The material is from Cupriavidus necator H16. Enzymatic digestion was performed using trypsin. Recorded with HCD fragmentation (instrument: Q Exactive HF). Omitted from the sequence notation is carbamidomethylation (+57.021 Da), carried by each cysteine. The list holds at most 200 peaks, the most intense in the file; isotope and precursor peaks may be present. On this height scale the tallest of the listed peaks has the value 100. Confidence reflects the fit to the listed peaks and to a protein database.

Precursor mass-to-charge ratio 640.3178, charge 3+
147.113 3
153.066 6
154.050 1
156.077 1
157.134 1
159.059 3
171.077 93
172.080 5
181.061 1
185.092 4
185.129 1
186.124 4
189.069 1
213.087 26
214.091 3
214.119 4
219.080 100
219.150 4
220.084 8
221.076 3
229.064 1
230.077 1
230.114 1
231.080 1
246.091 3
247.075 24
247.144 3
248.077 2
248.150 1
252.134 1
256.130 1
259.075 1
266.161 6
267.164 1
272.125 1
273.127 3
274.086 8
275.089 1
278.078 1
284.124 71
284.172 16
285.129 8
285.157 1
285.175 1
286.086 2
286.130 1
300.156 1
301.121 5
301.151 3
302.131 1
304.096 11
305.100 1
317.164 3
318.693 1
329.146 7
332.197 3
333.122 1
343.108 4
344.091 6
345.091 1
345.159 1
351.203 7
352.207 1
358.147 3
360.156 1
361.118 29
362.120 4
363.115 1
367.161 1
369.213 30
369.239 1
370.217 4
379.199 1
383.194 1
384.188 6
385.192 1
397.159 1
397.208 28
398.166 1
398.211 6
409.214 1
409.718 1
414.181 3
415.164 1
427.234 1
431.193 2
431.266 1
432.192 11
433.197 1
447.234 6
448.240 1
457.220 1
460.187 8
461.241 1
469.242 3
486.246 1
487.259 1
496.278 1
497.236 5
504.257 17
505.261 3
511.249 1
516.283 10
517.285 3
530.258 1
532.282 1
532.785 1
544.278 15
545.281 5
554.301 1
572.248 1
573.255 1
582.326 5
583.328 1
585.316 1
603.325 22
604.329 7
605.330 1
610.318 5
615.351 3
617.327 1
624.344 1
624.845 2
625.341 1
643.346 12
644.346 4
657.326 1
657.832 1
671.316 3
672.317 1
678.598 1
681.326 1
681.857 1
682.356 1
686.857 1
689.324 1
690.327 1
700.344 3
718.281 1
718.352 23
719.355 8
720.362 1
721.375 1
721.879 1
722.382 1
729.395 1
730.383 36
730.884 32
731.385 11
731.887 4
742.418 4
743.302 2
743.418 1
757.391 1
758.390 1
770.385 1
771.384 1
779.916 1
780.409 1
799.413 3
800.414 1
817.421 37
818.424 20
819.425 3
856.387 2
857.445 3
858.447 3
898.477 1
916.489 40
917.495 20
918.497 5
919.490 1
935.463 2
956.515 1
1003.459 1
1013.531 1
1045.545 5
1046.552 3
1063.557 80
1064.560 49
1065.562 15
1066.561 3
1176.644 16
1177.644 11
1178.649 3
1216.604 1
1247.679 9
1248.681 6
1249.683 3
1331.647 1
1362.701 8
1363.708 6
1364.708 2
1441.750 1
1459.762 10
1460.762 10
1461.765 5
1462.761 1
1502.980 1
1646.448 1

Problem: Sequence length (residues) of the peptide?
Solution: Number of residues: 18.

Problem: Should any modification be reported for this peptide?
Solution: No, none.

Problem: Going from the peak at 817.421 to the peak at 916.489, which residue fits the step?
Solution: The separation is 99.068, consistent with valine (V) at residue mass 99.068.

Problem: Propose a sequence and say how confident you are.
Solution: DMGGVPDAIFVVDVGYHK (0.99)

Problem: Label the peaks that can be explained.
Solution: y1+ at 147.113, int AI-CO at 157.134, int PD-CO at 185.092, int AI at 185.129, int MG at 189.069, int PD at 213.087, int PD isotope at 214.091, int GGV at 214.119, a2+ at 219.080, int FV-CO at 219.150, a2+ isotope at 220.084, b2-H2O+ at 229.064, int MGG at 246.091, b2+ at 247.075, int FV at 247.144, b2+ isotope at 248.077, int FV isotope at 248.150, y2-H2O+ at 266.161, y2-H2O+ isotope at 267.164, int DVG at 272.125, int PDA at 284.124, y2+ at 284.172, int PDA isotope at 285.129, y2+ isotope at 285.175, b3-H2O+ at 286.086, int DAI at 300.156, b3+ at 304.096, b3+ isotope at 305.100, int AIF at 332.197, a4+ at 333.122, b4-H2O+ at 343.108, int MGGV at 345.159, b4+ at 361.118, b4+ isotope at 362.120, int VPDA at 383.194, int PDAI at 397.208, int PDAI isotope at 398.211, y7++ at 409.214, y7++ isotope at 409.718, int AIFV at 431.266, a5+ at 432.192, a5+ isotope at 433.197, y3+ at 447.234, y3+ isotope at 448.240, int VGYH at 457.220, b5+ at 460.187, int FVVD at 461.241, y4-H2O+ at 486.246, y4+ at 504.257, y4+ isotope at 505.261, y9++ at 532.282, y9++ isotope at 532.785, int PDAIF at 544.278, int PDAIF isotope at 545.281, y5+ at 603.325, y5+ isotope at 604.329, y5+ 2nd isotope at 605.330, y11++ at 624.344, int PDAIFV at 643.346, int PDAIFV isotope at 644.346, y12++ at 681.857, y12++ isotope at 682.356, y6-H2O+ at 700.344, y6+ at 718.352, y6+ isotope at 719.355, y6+ 2nd isotope at 720.362, y13-H2O++ at 721.375, y13-H2O++ isotope at 721.879, y13-H2O++ 2nd isotope at 722.382, y13++ at 730.383, y13++ isotope at 730.884, y13++ 2nd isotope at 731.385, y13++ 3rd isotope at 731.887, b8+ at 743.302, y14++ at 779.916, y7-H2O+ at 799.413, y7-H2O+ isotope at 800.414, y7+ at 817.421, y7+ isotope at 818.424, y7+ 2nd isotope at 819.425, b9+ at 856.387, y8-H2O+ at 898.477, y8+ at 916.489, y8+ isotope at 917.495, y8+ 2nd isotope at 918.497, b10+ at 1003.459, y9-H2O+ at 1045.545, y9-H2O+ isotope at 1046.552, y9+ at 1063.557, y9+ isotope at 1064.560, y9+ 2nd isotope at 1065.562, y9+ 3rd isotope at 1066.561, y10+ at 1176.644, y10+ isotope at 1177.644, y10+ 2nd isotope at 1178.649, y11+ at 1247.679, y11+ isotope at 1248.681, y11+ 2nd isotope at 1249.683, y12+ at 1362.701, y12+ isotope at 1363.708, y12+ 2nd isotope at 1364.708, y13-H2O+ at 1441.750, y13+ at 1459.762, y13+ isotope at 1460.762, y13+ 2nd isotope at 1461.765, y13+ 3rd isotope at 1462.761

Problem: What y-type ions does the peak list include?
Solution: y1, y2, y3, y4, y5, y6, y7, y8, y9, y10, y11, y12, y13 and y14.

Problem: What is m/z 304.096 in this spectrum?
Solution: What appears at m/z 304.096 is b3+, namely the first 3 residues (DMG), charge 1+.

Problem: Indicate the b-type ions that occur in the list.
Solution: b2, b3, b4, b5, b8, b9 and b10.